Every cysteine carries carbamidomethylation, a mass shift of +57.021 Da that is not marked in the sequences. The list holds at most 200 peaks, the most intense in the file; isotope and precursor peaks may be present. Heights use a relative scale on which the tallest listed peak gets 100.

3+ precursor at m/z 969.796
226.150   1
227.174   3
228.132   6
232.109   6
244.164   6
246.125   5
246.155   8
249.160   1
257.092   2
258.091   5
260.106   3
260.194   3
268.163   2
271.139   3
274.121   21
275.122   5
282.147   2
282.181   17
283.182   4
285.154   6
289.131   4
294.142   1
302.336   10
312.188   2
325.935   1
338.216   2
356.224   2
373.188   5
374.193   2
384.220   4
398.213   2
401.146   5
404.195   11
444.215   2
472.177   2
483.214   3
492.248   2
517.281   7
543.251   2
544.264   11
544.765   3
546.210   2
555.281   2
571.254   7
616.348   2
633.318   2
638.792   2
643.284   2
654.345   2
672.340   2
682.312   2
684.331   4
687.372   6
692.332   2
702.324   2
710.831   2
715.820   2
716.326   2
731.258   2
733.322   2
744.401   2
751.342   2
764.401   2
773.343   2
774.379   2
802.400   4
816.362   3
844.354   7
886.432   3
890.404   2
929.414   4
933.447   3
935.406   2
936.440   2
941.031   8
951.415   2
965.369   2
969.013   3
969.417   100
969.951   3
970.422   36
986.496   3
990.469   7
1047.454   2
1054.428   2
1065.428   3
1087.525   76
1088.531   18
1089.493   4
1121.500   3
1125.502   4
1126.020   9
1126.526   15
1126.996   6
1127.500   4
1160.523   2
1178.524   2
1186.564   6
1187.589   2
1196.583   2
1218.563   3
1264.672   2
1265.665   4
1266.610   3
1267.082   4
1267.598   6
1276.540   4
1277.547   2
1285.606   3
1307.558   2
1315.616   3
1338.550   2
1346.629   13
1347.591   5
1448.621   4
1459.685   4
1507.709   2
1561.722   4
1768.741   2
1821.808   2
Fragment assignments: y10+ = 1087.53 | y10+ 13C = 1088.53 | y12+ = 1346.63 | b5+ = 544.26 | y3+ = 404.20 | y9+ = 990.47 | y4+ = 517.28 | int(PGMDAV) = 571.25 | y6+ = 687.37 | y2+ = 244.16 | b2+ = 228.13 | b3+ = 285.15 | int(ICV) = 373.19 | int(PGMD) = 401.15 | b8+ = 929.41 | b4+ = 384.22 | y13+ = 1459.69 | y7+ = 802.40 | b14+ = 1561.72 | int(NGV) = 271.14 | b12+ = 1285.61 | y8+ = 933.45 | a4+ = 356.22 | y5+ = 616.35 | int(PTTGYI) = 633.32 | b13-NH3++ = 716.33 | int(CKPC) = 546.21 | int(ICV) 13C = 374.19 | b13-H2O++ = 715.82 | b6+ = 672.34 | b6-H2O+ = 654.35
Rank 1: INGVCKPCPTTGYICVPGMDAVICPK [0.99]
Share of listed intensity explained: 34%
Bond coverage: 18 of 25
Measured neutral mass: 2906.366 Da

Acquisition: Species sampled: Giardia duodenalis assemblage B. Experimental condition: strain: WBC6; material: trophozoites; genotype: wild type (untransfected); medium: modified TYI-S-33. The enzyme used for digestion was trypsin. Tandem mass spectra were obtained on Q Exactive HF by means of HCD fragmentation.